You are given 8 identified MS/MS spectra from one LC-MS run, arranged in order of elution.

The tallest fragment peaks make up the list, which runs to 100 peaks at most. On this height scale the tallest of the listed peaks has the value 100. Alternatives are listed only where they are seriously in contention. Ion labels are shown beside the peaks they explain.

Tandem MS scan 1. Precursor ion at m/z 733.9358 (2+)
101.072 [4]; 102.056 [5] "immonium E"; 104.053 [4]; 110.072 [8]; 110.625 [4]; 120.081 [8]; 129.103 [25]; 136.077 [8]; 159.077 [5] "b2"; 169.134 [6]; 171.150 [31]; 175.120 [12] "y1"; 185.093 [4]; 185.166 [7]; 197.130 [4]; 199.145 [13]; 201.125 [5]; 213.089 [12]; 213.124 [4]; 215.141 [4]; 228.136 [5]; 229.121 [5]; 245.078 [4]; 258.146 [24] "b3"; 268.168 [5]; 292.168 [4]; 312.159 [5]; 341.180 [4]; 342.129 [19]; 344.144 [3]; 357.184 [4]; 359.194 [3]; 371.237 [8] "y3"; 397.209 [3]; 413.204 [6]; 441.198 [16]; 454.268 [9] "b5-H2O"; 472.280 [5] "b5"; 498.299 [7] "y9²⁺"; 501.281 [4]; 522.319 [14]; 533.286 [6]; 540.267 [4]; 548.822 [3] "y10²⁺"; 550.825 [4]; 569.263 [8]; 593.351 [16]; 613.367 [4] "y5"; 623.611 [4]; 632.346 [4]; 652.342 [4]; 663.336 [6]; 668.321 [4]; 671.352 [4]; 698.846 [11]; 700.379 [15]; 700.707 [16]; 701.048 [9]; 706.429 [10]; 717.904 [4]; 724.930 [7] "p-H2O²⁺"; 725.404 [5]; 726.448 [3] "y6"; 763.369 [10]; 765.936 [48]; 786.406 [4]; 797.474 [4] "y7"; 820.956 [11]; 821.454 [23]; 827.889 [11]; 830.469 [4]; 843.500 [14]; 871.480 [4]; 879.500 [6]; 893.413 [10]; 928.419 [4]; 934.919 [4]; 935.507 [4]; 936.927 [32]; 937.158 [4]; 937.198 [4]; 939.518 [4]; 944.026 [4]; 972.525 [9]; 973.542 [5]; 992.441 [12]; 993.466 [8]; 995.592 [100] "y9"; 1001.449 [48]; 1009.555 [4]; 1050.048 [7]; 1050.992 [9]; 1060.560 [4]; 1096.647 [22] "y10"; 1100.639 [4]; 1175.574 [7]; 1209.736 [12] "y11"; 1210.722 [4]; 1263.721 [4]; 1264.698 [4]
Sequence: TGVLTPTAILEPVR [99%]
Modified residues: none; Calculated monoisotopic mass: 1465.8504 Da; Explained intensity: 24%

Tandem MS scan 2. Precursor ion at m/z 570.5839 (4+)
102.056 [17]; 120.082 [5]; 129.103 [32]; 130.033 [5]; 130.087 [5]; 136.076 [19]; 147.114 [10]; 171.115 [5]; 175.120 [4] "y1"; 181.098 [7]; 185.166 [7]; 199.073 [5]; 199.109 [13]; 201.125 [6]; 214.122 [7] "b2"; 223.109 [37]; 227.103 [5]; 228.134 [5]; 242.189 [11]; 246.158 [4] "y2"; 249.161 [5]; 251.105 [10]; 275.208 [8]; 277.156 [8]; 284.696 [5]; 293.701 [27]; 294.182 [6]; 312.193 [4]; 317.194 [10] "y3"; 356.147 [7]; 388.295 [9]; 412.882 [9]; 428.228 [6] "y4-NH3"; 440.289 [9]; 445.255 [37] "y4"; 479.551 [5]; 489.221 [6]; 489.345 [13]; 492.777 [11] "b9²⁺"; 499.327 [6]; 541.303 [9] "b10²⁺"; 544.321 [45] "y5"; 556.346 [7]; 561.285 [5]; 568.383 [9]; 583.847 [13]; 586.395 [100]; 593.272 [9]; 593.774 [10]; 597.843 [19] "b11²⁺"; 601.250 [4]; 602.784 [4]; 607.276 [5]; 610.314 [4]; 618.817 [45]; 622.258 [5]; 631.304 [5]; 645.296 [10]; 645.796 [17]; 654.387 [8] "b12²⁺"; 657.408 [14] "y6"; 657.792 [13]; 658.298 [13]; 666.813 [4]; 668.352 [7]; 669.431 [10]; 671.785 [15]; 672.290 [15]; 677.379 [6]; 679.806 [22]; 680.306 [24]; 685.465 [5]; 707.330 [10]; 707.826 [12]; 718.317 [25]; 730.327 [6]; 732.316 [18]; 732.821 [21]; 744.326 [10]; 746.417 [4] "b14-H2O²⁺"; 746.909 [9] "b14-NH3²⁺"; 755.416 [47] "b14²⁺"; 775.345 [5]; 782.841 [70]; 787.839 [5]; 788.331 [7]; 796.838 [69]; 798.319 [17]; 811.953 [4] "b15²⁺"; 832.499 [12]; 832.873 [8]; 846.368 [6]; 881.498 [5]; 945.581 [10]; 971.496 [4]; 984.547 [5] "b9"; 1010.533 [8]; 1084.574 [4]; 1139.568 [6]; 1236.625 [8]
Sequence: VNIVLHGHNPILSDIIVQAAR [99%]
Modified residues: none; Calculated monoisotopic mass: 2278.2910 Da; Explained intensity: 19%
Apparently also in the isolation window: KLINSLYIVPEELEQHNLK/4 at m/z 570.82, with 147.114 -> y1, 242.189 -> b2, 556.346 -> b5, 669.431 -> b6, 832.499 -> b7, 945.581 -> b8, 1010.533 -> y8, 1236.625 -> y10

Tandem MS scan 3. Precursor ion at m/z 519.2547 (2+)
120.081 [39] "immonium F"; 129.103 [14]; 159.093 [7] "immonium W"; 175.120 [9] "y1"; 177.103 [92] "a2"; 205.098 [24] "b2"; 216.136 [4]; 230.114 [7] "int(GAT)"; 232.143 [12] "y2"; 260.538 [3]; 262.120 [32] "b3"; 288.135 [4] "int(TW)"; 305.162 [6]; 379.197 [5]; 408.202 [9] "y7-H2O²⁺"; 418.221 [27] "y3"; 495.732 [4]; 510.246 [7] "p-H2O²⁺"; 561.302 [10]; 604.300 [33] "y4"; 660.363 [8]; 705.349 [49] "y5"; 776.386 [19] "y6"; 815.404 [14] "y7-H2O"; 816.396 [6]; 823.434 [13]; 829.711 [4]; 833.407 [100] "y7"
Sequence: GFGATWWGR [99%]
Modified residues: none; Calculated monoisotopic mass: 1036.4879 Da; Explained intensity: 86%

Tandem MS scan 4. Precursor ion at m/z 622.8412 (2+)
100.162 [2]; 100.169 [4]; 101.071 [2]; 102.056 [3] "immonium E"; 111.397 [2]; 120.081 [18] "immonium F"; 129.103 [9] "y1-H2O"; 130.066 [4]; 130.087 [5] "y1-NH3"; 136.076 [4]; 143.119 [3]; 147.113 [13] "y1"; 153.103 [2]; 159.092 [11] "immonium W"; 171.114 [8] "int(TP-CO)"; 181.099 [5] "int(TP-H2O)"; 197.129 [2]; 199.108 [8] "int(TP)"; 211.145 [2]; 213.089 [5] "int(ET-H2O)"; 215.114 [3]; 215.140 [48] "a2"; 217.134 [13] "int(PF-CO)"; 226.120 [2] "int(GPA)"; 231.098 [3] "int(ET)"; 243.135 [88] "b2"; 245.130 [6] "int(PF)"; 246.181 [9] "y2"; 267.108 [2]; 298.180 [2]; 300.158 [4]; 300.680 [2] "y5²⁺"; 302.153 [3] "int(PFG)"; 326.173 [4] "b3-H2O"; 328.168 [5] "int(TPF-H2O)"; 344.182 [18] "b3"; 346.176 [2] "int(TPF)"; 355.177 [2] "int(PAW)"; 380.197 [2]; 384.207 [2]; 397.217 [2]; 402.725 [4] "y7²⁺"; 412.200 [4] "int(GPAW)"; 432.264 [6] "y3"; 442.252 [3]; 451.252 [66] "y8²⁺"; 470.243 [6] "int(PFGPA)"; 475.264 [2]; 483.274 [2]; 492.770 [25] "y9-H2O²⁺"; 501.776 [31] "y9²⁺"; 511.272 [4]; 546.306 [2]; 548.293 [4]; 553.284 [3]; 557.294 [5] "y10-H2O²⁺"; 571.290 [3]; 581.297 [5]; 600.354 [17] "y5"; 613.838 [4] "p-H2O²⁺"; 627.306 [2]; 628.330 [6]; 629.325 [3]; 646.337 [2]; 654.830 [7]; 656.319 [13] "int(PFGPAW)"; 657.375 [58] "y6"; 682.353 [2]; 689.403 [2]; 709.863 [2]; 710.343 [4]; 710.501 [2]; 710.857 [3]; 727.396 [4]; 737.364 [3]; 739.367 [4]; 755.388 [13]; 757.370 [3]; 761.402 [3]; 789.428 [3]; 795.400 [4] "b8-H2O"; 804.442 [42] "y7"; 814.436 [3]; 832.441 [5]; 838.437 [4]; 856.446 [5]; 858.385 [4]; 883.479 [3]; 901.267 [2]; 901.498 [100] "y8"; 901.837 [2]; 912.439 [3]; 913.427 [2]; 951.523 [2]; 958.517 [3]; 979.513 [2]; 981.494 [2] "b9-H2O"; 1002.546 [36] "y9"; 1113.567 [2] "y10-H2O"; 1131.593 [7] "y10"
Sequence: LETPFGPAWVK [99%]
Modified residues: none; Calculated monoisotopic mass: 1243.6601 Da; Explained intensity: 80%

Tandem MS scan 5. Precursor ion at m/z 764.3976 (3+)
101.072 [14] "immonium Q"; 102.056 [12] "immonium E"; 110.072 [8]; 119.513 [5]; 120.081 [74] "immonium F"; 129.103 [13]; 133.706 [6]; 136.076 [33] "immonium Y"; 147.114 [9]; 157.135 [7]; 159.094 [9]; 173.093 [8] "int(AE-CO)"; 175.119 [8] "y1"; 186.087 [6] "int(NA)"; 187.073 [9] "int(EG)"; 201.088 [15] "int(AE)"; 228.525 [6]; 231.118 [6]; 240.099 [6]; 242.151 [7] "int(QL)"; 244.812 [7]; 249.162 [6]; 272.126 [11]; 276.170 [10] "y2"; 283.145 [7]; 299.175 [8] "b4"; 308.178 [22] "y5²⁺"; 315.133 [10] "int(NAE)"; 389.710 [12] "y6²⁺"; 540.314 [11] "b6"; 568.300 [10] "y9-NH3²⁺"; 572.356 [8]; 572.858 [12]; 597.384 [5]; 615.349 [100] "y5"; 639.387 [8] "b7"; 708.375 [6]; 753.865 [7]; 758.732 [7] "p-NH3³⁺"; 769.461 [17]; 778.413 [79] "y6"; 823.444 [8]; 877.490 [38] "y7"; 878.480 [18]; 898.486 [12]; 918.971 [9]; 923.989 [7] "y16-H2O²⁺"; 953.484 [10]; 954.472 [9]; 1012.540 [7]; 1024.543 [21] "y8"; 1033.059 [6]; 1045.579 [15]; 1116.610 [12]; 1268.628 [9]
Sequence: GLGAQLVNAEGEQFVYPLETR [90%]
Modified residues: none; Calculated monoisotopic mass: 2290.1594 Da; Explained intensity: 66%

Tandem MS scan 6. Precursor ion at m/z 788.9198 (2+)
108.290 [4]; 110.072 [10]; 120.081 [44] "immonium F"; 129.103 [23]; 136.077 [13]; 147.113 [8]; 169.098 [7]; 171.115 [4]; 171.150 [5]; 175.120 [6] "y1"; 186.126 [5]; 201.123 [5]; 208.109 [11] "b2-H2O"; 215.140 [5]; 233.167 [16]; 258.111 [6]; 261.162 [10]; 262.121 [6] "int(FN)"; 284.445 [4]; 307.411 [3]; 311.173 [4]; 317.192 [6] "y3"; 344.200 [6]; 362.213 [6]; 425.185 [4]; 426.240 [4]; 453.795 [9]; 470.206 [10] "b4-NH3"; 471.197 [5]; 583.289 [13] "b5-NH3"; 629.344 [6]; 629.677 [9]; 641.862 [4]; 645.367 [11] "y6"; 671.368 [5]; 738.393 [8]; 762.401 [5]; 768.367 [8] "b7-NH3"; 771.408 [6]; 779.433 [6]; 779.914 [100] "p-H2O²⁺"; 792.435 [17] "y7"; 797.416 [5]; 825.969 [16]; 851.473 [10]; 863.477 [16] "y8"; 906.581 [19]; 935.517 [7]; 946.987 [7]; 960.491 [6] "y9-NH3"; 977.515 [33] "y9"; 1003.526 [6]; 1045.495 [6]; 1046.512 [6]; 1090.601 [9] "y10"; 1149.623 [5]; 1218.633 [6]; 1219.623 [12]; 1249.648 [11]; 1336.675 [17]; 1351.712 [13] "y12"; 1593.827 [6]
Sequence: QPFNLNAFSQLAAR [99%]
Modified residues: none; Calculated monoisotopic mass: 1575.8158 Da; Explained intensity: 47%

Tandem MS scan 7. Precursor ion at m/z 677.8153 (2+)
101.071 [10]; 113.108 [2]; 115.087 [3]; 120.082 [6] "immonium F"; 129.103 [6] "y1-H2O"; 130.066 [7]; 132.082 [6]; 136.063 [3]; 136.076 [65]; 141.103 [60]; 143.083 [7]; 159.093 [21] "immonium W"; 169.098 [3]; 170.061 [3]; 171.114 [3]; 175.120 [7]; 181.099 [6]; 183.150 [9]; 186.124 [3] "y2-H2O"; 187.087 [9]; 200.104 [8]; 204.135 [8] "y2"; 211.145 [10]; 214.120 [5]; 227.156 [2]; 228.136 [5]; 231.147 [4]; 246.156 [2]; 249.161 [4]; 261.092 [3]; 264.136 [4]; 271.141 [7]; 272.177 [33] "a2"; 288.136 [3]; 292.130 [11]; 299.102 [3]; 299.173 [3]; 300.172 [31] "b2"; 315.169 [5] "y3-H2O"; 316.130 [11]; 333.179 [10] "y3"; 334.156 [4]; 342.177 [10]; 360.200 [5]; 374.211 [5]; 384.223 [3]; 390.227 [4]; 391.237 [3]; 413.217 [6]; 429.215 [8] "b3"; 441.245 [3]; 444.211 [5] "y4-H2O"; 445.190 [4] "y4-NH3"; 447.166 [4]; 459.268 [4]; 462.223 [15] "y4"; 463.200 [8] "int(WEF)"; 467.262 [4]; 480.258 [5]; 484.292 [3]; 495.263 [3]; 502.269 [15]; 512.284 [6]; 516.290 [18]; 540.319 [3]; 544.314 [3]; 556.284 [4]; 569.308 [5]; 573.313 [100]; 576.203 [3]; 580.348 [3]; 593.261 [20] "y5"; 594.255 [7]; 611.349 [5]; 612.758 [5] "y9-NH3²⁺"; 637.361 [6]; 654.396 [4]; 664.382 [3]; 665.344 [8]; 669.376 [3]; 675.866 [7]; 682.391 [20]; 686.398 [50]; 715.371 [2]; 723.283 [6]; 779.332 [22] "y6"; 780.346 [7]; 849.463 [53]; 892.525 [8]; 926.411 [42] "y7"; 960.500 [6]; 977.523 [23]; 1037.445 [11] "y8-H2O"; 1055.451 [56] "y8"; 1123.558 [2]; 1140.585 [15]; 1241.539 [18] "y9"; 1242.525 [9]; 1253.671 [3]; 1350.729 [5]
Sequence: IWEFWMEEGK [99%]
Modified residues: none; Calculated monoisotopic mass: 1353.6064 Da; Explained intensity: 31%
Apparently also in the isolation window: AAAQAVGLPLYQYLGGVNAR/3 at m/z 678.04, with 143.083 -> b2, 175.120 -> y1, 214.120 -> b3, 246.156 -> y2, 342.177 -> b4, 360.200 -> y3, 413.217 -> b5, 459.268 -> y4, 512.284 -> b6, 516.290 -> y5, 569.308 -> b7, 573.313 -> y6, 682.391 -> b8, 686.398 -> y7, 849.463 -> y8, 892.525 -> b10, 977.523 -> y9, 1140.585 -> y10, 1253.671 -> y11, 1350.729 -> y12

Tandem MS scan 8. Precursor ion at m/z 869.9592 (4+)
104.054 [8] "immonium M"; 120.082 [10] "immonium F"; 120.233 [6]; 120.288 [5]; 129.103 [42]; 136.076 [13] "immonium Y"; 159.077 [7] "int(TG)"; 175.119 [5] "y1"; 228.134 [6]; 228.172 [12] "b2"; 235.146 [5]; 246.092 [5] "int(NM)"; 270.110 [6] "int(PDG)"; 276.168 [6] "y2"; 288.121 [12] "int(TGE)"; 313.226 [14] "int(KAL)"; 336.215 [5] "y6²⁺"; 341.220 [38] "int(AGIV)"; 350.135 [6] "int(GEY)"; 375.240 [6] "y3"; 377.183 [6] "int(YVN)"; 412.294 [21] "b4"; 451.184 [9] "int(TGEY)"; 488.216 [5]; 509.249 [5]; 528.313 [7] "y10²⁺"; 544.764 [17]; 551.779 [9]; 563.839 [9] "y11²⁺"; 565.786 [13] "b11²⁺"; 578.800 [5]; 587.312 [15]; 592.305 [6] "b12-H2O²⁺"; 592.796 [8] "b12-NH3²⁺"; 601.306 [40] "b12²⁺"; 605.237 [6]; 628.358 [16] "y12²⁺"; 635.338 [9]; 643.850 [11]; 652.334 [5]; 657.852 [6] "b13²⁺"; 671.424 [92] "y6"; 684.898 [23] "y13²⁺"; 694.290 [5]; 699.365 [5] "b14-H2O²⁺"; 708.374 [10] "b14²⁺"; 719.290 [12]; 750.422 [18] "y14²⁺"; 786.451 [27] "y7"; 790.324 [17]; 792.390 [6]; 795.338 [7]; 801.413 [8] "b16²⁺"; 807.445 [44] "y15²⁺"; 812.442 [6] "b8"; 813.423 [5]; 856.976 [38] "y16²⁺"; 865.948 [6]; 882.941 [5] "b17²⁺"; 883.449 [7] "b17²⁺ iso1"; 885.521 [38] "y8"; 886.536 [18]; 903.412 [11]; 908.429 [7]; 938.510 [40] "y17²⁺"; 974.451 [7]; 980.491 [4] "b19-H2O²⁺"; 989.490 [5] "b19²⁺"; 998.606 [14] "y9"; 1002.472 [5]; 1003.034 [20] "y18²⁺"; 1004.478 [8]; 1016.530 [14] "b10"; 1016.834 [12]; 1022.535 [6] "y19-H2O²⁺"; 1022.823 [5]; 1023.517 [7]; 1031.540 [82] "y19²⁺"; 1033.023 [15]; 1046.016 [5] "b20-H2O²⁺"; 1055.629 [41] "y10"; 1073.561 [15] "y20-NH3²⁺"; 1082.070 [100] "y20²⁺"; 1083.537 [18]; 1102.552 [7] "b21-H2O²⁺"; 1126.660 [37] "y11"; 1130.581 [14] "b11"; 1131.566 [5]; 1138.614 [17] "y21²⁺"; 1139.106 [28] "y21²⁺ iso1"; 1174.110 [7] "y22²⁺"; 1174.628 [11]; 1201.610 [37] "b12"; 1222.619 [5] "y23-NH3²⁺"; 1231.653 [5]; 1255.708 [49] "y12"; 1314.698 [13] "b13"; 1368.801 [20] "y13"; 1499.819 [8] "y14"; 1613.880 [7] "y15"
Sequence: VKALPDGMGFNALTGEYVNMIEAGIVDPAKVTR [99%]
Modified residues: none; Calculated monoisotopic mass: 3475.7843 Da; Explained intensity: 78%

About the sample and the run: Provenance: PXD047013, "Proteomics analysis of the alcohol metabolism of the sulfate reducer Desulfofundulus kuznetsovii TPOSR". The origin of the sample is Desulfofundulus sp. TPOSR. Sample details: strain: TPOSR (DSM 110707); genome: GCF_011393055.1; material: cells; treatment: lactate (20 mM) as electron donor; time: mid-exponential phase. Enzymatic digestion was performed using trypsin. Spectra were acquired by HCD fragmentation; the instrument was Orbitrap Exploris 480.